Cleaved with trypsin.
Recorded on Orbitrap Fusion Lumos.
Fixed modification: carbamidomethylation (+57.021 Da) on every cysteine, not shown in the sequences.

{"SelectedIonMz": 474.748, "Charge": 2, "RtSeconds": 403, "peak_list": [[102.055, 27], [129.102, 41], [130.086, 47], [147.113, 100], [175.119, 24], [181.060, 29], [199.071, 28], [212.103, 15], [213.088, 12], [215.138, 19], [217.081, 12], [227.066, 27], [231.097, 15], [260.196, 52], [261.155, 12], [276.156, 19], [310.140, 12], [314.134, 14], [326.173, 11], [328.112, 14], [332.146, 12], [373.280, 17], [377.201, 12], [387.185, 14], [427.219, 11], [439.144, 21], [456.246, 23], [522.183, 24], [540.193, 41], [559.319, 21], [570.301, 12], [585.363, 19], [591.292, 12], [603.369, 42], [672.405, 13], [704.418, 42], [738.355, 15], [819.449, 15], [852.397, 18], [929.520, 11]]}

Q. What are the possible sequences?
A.
* EDTETLIK (near certain, 99%)

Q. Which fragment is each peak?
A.
- 147.113: y1
- 260.196: y2
- 373.280: y3
- 603.369: y5
- 704.418: y6
- 819.449: y7
- 129.102: y1-H2O
- 130.086: y1-NH3
- 585.363: y5-H2O
- 227.066: b2-H2O
- 328.112: b3-H2O
- 102.055: a1
- 217.081: a2
- 213.088: internal TE-H2O
- 215.138: internal TL
- 231.097: internal TE
- 314.134: internal TET-H2O
- 332.146: internal TET

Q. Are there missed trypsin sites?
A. None present.

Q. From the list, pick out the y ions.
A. y1, y2, y3, y5, y6 and y7.